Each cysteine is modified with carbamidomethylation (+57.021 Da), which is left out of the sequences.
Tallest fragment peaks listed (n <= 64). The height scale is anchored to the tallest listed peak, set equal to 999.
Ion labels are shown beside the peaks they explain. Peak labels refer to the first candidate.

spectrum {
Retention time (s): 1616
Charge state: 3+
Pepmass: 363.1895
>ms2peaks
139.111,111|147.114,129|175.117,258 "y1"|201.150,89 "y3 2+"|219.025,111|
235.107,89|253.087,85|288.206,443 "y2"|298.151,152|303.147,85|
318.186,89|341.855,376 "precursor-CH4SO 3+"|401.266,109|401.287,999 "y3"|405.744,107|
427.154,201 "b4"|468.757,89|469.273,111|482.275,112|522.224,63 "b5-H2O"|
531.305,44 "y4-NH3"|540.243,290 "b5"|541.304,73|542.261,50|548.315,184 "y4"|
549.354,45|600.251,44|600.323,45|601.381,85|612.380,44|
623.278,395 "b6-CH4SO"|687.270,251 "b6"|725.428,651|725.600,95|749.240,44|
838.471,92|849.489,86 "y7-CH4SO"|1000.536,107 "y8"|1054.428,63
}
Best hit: SSHDLM[Oxidation]LLR 0.99
Mods: oxidation on M6 | Molecular formula: C45H78N14O15S | Calculated monoisotopic mass: 1086.5492 Da | Cleavages seen: 6 of 8 | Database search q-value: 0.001 | Peptide ends: one end was not made by the enzyme | Residues the ladder does not order: S2-D4

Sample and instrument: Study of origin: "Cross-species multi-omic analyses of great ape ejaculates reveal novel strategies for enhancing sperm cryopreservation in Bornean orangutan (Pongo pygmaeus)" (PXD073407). Species in the dataset: Pan troglodytes and Pongo pygmaeus. The sample: material: seminal plasma. Enzyme used for proteolysis: trypsin. Note that the instrument was Orbitrap Fusion.